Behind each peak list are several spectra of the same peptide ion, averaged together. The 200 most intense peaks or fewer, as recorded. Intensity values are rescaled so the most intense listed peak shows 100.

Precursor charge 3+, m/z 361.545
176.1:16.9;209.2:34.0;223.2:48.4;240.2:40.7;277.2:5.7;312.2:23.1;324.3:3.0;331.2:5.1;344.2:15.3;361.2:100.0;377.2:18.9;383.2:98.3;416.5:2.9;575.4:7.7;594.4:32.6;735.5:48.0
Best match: LHPAAPIAHR (90%)
Formula: C49H79N17O11; Share of listed intensity explained: 48%; Backbone bonds with an ion: 3 of 9
Peak annotations: [(223.2, "a2"), (312.2, "y2"), (331.2, "b3-NH3"), (377.2, "b8-H2O(2+)"), (383.2, "y3"), (735.5, "y7")]

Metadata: The sample material stems from Zea mays. Fragmentation mode: HCD. Low-resolution MS/MS; allow 0.5 m/z on fragment masses.